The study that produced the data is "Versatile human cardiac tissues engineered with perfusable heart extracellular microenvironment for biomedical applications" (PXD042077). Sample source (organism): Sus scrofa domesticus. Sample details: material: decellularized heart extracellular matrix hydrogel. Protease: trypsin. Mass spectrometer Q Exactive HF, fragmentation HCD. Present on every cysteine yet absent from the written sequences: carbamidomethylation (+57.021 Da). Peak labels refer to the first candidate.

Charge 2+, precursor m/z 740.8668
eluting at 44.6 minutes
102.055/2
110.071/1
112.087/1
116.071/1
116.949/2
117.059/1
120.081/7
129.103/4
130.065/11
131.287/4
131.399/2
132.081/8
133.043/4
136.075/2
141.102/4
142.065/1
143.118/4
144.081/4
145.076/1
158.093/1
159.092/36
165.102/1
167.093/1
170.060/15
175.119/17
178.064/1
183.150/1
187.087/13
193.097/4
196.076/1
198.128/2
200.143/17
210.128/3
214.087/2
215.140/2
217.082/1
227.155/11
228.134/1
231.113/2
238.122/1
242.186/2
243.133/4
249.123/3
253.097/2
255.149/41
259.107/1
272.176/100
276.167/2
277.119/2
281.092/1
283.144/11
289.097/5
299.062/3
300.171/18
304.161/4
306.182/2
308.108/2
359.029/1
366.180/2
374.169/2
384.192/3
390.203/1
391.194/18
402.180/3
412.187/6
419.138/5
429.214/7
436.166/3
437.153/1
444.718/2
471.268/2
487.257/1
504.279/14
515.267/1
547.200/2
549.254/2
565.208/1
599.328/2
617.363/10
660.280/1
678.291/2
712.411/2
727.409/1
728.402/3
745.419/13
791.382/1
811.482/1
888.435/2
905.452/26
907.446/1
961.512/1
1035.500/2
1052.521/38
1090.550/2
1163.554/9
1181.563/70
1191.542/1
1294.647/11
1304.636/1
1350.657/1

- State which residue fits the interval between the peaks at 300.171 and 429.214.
  The gap amounts to 129.043; the matching residue is glutamate (E) at residue mass 129.043.

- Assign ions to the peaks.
  175.119 y1; 304.161 y2; 391.194 y3; 504.279 y4; 617.363 y5; 745.419 y6; 905.452 y7; 1052.521 y8; 1181.563 y9; 1294.647 y10; 300.171 b2; 429.214 b3; 1090.550 b8; 158.093 y1-NH3; 374.169 y3-NH3; 487.257 y4-NH3; 727.409 y6-H2O; 728.402 y6-NH3; 444.718 y7-NH3^2; 1035.500 y8-NH3; 1163.554 y9-H2O; 272.176 a2; 215.140 int IE-CO; 217.082 int SE; 243.133 int IE; 249.123 int EF-CO; 259.107 int EF-H2O; 277.119 int EF; 289.097 int CQ; 308.108 int FC; 390.203 int IEF; 402.180 int CQL; 419.138 int EFC-H2O; 436.166 int FCQ; 437.153 int EFC; 515.267 int CQLL; 549.254 int FCQL; 565.208 int EFCQ; 102.055 E immonium; 112.087 R-NH3 immonium; 120.081 F immonium; 133.043 C(cam) immonium; 159.092 W immonium

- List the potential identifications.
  {"WIEFCQLLSER": 0.99}

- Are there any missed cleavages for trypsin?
  None.